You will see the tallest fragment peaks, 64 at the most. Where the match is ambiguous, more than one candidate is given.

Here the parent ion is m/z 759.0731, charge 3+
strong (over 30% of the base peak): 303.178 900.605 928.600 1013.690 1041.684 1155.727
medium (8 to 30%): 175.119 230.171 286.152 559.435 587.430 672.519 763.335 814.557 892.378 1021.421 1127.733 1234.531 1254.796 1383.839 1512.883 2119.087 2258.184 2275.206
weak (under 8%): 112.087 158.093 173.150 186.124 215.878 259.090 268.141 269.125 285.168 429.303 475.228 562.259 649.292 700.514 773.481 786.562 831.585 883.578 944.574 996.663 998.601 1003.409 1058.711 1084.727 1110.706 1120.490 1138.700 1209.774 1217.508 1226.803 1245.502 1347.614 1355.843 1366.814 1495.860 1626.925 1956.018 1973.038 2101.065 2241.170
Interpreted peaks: immonium R-NH3 = 112.087; y1-NH3+ = 158.093; y1+ = 175.119; intact tag = 230.171; y2-H2O+ = 285.168; y2-NH3+ = 286.152; y2+ = 303.178; y4+ = 475.228; a1+ = 559.435; y5+ = 562.259; b1+ = 587.430; y6+ = 649.292; a2+ = 672.519; b2+ = 700.514; y7+ = 763.335; a3+ = 786.562; b3+ = 814.557; y8+ = 892.378; a4+ = 900.605; b4+ = 928.600; y9-H2O+ = 1003.409; a5+ = 1013.690; y9+ = 1021.421; b5+ = 1041.684; y10+ = 1120.490; a6+ = 1127.733; b6-NH3+ = 1138.700; b6+ = 1155.727; y11-NH3+ = 1217.508; a7+ = 1226.803; y11+ = 1234.531; b7+ = 1254.796; y12+ = 1347.614; a8+ = 1355.843; b8-NH3+ = 1366.814; b8+ = 1383.839; b9-NH3+ = 1495.860; b9+ = 1512.883; b10+ = 1626.925; b14-NH3+ = 1956.018; b14+ = 1973.038; p+ = 2275.206
Top hit: (tmt)-K(tmt)INNLNVEENSSGDQR (0.99)
Modified residues: a TMT 6/10/11-plex tag on the N-terminus and a TMT 6/10/11-plex tag on K1
Monoisotopic mass: 2274.1970 Da
Matched intensity: 88%
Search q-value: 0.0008
Organism: Homo sapiens

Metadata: Organism: Homo sapiens. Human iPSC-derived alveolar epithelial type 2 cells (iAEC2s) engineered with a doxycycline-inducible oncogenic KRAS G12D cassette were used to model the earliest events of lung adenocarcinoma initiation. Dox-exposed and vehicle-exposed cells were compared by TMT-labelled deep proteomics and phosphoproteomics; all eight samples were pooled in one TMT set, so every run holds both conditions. Sample conditions: strain: iPSC line with NKX2-1 GFP and SFTPC tdTomato reporters; material: iPSC-derived alveolar epithelial type 2 cells; genotype: doxycycline-inducible KRAS G12D in AAVS1; extract: whole proteome; tmt mix: doxycycline vs vehicle. Proteolysis was carried out with trypsin. Measured on Q Exactive HF-X. Fragment m/z values are singly charged equivalents where a charge could be assigned, and as recorded otherwise.